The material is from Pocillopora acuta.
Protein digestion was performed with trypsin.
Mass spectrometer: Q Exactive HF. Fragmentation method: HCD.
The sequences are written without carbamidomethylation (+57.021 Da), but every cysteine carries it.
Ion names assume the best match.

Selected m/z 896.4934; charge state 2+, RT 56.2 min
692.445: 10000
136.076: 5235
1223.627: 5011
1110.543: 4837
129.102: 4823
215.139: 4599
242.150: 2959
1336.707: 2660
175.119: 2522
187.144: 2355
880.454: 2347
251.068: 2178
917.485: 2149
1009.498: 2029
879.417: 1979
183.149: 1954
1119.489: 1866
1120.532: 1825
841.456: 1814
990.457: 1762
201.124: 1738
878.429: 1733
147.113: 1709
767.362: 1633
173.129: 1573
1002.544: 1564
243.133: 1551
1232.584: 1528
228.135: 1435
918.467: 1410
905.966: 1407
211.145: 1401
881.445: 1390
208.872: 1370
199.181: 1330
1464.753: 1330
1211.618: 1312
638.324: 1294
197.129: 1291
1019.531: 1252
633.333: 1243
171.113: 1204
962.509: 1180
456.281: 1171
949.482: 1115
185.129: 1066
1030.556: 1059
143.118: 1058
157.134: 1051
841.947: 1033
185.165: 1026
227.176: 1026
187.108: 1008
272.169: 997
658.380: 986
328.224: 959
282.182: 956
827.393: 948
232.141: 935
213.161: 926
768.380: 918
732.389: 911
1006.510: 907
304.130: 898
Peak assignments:
y1 +R	175.12
y2 +G	232.14
y6	638.32
y7 +E	767.36
y8 +L	880.45
y9 +E	1009.50
y10 +T	1110.54
y11 +L	1223.63
y12 +I	1336.71
y13 +Q	1464.75
b2 +TL	215.14
b3 +I	328.22
b4 +Q	456.28
b2-H2O	197.13
a2	187.14
imm(Y)	136.08
Candidate peptides:
1. TLIQILTELEYSGVGR (0.99)
PTMs: none; Molecular formula: C80H134N20O26; Calculated mass: 1790.9778 Da; Precursor mass error: -3.1 ppm; Measured neutral mass: 1790.972 Da; Order not fixed by the main ion series: T1-L2, Y11-V14